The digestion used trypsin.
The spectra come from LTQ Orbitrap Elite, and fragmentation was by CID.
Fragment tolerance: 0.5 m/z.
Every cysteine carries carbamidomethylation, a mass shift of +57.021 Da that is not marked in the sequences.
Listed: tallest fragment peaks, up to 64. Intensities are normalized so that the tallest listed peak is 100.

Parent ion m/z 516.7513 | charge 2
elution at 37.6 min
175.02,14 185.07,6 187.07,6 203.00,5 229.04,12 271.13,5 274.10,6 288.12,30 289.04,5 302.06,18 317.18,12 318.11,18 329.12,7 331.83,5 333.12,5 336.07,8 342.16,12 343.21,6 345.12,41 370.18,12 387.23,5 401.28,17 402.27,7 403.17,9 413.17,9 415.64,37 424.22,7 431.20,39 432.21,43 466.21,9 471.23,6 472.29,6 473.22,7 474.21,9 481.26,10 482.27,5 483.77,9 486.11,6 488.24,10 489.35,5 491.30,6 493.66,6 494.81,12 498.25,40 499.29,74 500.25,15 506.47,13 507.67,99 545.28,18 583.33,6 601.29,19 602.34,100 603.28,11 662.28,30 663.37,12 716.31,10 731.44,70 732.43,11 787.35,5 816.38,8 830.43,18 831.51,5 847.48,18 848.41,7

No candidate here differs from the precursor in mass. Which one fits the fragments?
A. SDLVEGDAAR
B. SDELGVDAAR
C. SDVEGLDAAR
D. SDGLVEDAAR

C, namely SDVEGLDAAR.

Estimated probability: 99%
Identified fragments:
317.18 → y3+
432.21 → y4+
545.28 → y5+
602.34 → y6+
731.44 → y7+
830.43 → y8+
415.64 → y8++
473.22 → y9++
203.00 → b2+
302.06 → b3+
431.20 → b4+
488.24 → b5+
601.29 → b6+
716.31 → b7+
787.35 → b8+
185.07 → b2-H2O+
413.17 → b4-H2O+
583.33 → b6-H2O+
274.10 → a3+
403.17 → a4+
175.02 → a2+ or y1+
507.67 → precursor-H2O++
603.28 → y6+ isotope
732.43 → y7+ isotope
831.51 → y8+ isotope